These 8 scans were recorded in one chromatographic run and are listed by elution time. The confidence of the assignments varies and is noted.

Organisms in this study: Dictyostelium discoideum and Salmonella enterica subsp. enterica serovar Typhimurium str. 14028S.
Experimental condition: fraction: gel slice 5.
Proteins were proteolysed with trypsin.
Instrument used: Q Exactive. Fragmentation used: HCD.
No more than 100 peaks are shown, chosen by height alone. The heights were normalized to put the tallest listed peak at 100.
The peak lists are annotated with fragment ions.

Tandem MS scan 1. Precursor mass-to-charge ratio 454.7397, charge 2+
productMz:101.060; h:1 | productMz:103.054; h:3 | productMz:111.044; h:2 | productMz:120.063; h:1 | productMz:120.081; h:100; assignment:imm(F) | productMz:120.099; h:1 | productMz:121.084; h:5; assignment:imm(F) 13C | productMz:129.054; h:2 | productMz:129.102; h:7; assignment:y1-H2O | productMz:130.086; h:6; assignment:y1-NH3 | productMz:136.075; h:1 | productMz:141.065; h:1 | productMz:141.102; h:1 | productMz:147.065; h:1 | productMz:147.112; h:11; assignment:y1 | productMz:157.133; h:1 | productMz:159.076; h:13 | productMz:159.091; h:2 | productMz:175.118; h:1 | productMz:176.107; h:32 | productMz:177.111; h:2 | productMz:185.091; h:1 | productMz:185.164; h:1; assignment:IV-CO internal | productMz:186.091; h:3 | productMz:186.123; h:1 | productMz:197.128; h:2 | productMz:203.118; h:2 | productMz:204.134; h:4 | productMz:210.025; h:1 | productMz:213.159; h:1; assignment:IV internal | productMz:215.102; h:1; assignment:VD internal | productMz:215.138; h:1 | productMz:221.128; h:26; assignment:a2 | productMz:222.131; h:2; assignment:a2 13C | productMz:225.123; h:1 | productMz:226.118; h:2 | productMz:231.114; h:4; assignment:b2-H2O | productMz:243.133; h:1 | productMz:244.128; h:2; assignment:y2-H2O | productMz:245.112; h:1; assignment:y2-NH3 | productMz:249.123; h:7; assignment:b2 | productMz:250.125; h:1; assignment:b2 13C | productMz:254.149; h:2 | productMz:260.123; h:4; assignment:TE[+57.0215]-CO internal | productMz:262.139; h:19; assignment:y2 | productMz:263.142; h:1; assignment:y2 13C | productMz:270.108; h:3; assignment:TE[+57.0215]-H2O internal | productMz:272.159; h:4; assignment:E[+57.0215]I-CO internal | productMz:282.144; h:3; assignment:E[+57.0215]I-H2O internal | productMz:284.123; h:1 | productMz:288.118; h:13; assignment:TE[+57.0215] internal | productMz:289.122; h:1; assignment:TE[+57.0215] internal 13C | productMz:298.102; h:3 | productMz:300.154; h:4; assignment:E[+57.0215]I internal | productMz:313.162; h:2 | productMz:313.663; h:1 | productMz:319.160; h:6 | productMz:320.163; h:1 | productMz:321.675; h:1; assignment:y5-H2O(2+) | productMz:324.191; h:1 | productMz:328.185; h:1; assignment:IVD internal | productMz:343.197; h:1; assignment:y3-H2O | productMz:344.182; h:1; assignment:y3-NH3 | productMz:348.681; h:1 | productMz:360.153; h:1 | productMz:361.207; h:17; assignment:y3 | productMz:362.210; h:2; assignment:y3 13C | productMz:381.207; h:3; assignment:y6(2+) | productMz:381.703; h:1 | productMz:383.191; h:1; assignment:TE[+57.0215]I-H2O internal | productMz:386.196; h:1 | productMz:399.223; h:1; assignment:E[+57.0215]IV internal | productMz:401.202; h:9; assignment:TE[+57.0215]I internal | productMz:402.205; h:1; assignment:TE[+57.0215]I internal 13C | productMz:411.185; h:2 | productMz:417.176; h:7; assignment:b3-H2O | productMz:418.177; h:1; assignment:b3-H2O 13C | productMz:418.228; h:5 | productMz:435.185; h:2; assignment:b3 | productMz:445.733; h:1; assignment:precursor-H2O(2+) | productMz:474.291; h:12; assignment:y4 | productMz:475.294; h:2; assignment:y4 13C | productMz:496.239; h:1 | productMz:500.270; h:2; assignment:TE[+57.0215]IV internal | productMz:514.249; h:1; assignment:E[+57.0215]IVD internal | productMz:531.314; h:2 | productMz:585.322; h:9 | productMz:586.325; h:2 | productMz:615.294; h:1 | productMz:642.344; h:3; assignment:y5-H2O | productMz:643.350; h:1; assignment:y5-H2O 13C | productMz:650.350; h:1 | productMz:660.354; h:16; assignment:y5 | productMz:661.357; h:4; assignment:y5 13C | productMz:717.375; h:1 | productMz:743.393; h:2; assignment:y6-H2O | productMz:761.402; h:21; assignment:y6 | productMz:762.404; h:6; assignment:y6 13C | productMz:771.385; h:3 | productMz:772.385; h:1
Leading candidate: FTE[+57.0215]IVDK - medium, 75%
Precursor neutral mass: 907.465 Da

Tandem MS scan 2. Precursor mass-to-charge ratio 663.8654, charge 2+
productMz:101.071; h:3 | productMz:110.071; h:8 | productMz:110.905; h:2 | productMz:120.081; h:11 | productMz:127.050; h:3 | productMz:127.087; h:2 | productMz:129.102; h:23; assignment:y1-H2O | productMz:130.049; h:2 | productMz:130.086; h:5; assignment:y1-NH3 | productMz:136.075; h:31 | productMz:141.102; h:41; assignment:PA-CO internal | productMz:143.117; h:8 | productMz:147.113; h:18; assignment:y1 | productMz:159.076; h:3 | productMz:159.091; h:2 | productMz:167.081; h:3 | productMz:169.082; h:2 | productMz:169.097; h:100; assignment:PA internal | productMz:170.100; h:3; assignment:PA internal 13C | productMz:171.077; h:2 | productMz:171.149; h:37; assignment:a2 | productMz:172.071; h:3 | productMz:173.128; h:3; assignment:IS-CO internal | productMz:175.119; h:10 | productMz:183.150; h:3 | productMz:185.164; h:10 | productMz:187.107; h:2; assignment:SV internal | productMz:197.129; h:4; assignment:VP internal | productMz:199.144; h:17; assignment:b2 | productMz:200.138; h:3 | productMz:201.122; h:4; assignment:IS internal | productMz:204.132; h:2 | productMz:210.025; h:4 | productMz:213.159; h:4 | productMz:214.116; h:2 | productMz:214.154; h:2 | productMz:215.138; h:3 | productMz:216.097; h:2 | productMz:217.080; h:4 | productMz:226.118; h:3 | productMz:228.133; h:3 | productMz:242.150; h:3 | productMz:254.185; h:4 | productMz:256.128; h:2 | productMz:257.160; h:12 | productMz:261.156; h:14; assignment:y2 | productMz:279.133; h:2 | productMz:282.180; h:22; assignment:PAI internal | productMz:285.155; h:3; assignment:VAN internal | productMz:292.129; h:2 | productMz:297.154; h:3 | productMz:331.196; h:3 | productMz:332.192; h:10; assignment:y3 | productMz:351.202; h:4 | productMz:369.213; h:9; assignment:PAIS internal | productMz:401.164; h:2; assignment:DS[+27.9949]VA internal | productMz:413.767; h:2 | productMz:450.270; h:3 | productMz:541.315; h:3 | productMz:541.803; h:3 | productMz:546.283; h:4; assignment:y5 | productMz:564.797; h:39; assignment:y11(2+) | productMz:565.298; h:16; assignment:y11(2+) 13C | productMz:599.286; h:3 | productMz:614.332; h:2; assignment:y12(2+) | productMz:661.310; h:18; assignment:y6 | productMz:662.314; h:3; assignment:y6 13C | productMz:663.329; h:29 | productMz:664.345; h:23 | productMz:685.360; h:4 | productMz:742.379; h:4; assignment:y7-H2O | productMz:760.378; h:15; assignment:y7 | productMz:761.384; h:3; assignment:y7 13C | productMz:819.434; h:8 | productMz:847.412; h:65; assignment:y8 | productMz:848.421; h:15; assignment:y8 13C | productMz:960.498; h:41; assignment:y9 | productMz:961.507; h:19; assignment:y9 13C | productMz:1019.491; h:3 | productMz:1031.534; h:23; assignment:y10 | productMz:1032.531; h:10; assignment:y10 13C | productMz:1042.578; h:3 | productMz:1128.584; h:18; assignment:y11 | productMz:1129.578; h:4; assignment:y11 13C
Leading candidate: VVPAISVDS[+27.9949]VANK - fairly high, 90%
Formula: C58H99N15O20
Theoretical neutral mass: 1325.7191 Da
Explained intensity: 70%
Source protein: Protein disulfide-isomerase 2 (pdi2, Q54EN4)
Precursor neutral mass: 1325.716 Da
Stretches of unproven order: S9-V10

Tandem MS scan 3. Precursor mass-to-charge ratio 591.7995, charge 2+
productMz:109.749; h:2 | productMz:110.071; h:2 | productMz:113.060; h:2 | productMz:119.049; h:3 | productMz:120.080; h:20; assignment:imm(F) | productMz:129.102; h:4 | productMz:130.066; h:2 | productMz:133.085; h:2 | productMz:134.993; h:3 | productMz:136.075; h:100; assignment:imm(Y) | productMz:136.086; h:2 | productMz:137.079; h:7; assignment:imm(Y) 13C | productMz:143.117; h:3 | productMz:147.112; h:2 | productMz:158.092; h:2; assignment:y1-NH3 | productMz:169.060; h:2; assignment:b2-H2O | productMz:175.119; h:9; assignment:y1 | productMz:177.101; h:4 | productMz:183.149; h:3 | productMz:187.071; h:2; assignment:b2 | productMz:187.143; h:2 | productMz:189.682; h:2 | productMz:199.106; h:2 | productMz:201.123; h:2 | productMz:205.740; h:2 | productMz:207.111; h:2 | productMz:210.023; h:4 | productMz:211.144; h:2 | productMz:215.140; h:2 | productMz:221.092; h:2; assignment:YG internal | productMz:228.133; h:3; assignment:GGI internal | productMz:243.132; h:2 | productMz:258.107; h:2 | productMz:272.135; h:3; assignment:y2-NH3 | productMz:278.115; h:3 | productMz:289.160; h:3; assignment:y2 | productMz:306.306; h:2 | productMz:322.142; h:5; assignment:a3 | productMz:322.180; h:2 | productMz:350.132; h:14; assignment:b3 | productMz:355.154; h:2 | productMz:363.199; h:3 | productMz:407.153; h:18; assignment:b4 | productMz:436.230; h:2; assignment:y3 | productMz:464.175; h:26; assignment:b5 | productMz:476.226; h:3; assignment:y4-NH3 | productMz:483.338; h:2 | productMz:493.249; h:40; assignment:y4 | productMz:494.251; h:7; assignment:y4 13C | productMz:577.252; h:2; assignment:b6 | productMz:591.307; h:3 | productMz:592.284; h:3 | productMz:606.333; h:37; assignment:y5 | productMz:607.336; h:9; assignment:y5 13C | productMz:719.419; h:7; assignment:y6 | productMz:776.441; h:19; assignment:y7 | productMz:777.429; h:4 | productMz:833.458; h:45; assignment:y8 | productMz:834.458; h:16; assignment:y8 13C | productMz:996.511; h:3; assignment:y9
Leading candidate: [+27.9949]-SAYGGILGFNR - fairly high, 90%
Formula: C53H79N15O16
Theoretical neutral mass: 1181.5829 Da
Explained intensity: 83%
Source protein: Bifunctional purine biosynthesis protein purH (purH, Q86L14)
Precursor neutral mass: 1181.584 Da
Stretches of unproven order: S1-A2

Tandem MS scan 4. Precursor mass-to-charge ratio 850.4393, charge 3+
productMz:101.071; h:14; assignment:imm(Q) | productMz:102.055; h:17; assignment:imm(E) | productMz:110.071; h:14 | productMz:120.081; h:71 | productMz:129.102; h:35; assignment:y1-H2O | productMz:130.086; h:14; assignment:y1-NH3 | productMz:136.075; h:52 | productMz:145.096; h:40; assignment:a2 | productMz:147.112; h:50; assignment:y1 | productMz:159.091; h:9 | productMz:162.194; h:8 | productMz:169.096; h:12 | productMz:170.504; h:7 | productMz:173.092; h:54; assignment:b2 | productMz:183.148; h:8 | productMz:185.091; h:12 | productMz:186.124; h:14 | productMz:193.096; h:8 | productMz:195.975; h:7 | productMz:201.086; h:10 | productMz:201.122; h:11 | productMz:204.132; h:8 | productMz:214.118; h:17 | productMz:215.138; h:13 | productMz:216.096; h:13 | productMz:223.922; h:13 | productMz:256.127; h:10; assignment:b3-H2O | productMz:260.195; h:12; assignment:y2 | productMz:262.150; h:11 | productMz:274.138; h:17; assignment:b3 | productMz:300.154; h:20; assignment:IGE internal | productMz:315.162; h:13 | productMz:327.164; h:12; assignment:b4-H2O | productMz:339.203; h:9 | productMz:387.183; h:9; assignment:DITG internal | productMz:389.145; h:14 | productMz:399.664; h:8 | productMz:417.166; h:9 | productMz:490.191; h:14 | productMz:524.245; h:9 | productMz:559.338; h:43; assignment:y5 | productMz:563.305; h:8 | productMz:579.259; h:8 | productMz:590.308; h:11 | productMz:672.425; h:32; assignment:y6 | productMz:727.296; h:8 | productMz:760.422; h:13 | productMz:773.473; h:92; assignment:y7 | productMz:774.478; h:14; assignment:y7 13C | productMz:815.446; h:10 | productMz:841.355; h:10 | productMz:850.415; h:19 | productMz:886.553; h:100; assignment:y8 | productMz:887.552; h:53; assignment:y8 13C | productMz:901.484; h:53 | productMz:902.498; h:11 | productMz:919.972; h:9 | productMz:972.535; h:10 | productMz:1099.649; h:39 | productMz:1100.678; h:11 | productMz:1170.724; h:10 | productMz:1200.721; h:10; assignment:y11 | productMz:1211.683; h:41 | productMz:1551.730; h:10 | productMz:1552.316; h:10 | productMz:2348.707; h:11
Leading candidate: TATAQDDITGDGTTTNVITIGELLK at M+1 - fairly high, 90%
Formula: C107H182N28O43
Theoretical neutral mass: 2547.2916 Da
Explained intensity: 48%
Source protein: T-complex protein 1 subunit zeta (cct6, Q76NU3)
Precursor neutral mass: 2548.296 Da (M+1 peak)
Stretches of unproven order: T1-A2, A4-T14, T15-V17, G21-L23

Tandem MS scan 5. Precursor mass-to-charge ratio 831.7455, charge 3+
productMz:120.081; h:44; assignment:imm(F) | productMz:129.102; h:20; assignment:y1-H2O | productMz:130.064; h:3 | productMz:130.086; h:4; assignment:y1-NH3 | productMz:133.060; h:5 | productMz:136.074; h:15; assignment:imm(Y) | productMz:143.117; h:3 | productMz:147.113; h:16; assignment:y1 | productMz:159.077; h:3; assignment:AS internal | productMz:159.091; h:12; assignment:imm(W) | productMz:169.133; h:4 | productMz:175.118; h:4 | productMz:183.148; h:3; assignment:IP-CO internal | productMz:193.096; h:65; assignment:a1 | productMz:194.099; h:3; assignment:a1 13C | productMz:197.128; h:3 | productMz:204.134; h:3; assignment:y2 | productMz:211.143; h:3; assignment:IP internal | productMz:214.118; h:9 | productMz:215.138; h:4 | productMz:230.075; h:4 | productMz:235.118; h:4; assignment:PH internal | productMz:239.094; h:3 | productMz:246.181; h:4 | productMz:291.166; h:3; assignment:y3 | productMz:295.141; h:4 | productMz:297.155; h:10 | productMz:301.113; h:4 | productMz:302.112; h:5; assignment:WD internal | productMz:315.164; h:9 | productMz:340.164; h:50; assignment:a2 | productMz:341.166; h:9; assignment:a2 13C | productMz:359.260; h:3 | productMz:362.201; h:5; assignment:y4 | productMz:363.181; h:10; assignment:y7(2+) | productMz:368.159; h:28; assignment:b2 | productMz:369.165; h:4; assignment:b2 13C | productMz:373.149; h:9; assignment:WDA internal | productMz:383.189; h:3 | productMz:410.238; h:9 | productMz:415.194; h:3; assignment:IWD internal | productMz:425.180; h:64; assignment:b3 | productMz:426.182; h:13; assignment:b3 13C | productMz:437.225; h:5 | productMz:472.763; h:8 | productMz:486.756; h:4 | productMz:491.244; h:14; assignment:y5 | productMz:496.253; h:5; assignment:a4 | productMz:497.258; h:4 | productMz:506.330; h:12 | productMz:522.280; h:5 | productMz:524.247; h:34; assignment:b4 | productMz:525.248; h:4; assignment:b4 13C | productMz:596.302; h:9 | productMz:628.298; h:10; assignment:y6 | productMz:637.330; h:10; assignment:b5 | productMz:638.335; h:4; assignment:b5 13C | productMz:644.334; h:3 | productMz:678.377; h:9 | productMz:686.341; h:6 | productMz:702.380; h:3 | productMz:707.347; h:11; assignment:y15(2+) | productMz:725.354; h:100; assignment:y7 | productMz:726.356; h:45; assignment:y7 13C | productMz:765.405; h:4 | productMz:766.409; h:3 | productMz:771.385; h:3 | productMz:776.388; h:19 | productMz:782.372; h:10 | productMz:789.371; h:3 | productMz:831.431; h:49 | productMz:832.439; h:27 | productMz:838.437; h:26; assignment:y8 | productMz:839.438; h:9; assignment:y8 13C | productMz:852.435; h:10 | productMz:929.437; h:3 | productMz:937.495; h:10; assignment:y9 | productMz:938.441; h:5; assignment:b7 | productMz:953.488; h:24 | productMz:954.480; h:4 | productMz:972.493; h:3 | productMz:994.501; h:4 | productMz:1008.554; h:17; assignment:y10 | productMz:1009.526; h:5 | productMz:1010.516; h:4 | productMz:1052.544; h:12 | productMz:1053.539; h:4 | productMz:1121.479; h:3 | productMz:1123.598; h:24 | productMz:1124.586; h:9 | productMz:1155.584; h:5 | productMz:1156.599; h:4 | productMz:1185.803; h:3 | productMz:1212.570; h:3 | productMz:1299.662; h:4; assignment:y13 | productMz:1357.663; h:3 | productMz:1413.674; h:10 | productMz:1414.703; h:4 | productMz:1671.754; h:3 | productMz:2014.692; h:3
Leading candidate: [+57.0215]-YFGVIWDAAGGGSFAVIPHEASGK - medium, 75%
Precursor neutral mass: 2492.215 Da

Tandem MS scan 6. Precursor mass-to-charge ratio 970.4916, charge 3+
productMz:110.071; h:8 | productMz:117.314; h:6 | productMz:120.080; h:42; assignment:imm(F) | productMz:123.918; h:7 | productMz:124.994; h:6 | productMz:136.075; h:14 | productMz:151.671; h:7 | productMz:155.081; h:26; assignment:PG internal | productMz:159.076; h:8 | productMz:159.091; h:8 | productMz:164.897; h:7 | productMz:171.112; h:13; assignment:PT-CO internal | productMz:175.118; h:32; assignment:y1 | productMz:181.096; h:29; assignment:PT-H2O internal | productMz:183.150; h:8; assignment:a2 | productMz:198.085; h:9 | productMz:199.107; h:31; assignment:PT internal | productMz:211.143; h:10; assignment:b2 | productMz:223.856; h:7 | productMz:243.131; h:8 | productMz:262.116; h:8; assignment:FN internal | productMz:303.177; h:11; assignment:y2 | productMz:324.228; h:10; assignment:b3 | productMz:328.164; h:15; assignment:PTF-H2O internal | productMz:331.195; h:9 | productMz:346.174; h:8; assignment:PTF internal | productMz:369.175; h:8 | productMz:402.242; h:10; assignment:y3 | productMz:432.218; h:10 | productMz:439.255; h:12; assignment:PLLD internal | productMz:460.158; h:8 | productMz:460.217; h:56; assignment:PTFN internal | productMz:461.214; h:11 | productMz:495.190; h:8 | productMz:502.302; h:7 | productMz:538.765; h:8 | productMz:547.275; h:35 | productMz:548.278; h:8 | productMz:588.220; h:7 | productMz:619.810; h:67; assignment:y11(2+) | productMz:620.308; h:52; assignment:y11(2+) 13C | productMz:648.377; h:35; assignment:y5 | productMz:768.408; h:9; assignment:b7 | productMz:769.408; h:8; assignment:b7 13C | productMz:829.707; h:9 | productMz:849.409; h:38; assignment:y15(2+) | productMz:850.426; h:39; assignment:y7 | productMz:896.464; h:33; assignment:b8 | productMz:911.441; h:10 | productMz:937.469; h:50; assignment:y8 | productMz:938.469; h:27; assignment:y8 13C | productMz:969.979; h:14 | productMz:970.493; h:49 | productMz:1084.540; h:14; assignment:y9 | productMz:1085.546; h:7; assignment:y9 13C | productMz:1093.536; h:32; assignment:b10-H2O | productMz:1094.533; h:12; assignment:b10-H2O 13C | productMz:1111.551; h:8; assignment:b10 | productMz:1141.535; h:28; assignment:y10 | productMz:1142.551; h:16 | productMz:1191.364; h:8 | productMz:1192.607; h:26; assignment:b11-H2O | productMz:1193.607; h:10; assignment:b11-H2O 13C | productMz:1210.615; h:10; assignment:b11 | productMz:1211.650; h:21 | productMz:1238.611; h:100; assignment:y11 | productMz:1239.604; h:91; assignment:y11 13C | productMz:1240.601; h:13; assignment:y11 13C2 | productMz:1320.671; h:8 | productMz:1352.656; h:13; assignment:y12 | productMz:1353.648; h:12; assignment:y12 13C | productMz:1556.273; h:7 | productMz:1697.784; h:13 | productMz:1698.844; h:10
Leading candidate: IPLLDSEQQSVPTFNPGFSSDFVVQR at M+2 - high, 99%
Formula: C131H199N33O42
Theoretical neutral mass: 2906.4450 Da
Explained intensity: 74%
Source protein: Trafficking protein particle complex subunit 13 homolog (DDB_G0269062, Q55EX6)
Precursor neutral mass: 2908.453 Da (M+2 peak)
Stretches of unproven order: I1-P2, L4-E7, Q9-S10, P12-F14, S20-D21, F22-V23

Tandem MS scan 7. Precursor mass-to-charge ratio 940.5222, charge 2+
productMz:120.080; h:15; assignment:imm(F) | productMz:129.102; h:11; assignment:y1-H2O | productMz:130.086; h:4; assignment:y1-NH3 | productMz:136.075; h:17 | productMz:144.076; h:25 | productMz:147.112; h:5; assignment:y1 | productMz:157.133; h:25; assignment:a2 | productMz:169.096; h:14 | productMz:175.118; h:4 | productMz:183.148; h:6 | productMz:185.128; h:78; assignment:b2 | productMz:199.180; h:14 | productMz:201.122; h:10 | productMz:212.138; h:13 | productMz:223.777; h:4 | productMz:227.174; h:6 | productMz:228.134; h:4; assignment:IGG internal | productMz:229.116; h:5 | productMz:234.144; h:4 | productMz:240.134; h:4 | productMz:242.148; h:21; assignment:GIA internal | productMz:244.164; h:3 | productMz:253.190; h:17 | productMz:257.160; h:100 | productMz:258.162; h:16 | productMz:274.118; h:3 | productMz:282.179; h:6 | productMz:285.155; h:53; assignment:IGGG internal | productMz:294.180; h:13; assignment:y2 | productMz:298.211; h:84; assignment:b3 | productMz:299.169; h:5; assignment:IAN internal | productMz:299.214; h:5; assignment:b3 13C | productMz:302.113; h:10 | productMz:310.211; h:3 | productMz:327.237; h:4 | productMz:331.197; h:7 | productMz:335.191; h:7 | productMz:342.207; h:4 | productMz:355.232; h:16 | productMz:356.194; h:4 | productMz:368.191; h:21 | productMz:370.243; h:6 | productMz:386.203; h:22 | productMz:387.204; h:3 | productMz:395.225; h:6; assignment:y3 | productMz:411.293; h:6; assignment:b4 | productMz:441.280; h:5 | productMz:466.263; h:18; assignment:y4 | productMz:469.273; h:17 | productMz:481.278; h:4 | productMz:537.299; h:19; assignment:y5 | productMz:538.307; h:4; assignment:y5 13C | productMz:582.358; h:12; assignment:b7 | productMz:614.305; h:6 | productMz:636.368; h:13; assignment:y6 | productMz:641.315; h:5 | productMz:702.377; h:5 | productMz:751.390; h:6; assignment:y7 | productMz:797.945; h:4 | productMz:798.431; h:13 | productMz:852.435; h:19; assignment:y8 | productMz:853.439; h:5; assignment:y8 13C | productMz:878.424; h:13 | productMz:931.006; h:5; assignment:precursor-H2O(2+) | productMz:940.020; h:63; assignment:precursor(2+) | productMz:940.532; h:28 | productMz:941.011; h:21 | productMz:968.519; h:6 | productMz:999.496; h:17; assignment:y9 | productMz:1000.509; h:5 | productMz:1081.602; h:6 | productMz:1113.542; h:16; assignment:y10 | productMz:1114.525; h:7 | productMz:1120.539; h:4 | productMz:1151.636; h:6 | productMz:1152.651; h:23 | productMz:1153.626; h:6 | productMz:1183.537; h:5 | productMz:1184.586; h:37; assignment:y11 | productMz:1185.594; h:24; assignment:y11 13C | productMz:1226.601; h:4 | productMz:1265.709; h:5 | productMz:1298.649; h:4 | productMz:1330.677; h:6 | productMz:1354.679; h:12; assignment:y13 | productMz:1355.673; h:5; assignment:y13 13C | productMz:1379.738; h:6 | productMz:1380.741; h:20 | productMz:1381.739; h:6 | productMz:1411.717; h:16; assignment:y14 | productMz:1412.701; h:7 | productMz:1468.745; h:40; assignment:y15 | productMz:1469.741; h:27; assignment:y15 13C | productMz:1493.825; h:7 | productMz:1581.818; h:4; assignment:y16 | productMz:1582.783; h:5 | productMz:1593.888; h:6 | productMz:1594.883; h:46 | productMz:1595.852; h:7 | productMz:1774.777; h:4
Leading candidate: ALLIGGGIANFTDVAATFK at M+1 - high, 99%
Formula: C87H139N21O25
Theoretical neutral mass: 1878.0251 Da
Explained intensity: 50%
Source protein: ATP citrate synthase (DDB_G0278341, Q54YA2)
Precursor neutral mass: 1879.030 Da (M+1 peak)
Stretches of unproven order: A1-L2

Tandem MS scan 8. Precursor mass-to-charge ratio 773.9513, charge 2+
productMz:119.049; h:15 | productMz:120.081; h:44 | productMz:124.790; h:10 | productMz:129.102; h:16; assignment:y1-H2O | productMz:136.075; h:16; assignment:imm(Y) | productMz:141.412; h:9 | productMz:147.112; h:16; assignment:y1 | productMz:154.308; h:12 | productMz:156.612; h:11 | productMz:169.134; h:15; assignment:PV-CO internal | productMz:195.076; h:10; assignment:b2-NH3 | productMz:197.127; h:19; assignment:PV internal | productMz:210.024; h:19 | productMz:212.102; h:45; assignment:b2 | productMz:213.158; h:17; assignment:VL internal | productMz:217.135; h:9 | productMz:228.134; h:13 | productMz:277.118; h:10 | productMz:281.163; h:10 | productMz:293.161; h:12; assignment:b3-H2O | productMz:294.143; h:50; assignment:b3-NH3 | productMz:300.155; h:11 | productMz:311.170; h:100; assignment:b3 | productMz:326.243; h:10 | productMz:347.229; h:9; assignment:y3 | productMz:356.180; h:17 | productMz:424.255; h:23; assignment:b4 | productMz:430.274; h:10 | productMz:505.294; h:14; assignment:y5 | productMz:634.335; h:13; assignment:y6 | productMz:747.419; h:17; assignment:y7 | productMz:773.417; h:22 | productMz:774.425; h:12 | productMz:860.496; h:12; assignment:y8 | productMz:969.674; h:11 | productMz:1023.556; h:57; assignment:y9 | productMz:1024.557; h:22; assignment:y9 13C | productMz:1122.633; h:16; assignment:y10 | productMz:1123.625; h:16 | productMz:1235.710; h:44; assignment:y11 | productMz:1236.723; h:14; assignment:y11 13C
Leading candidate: NPVLVYLIESALSK at M+1 - high, 99%
Formula: C72H120N16O21
Theoretical neutral mass: 1544.8814 Da
Explained intensity: 67%
Source protein: Uncharacterized protein (DDB_G0283949, Q54QC2)
Precursor neutral mass: 1545.888 Da (M+1 peak)
Stretches of unproven order: N1-P2, S10-A11, L12-S13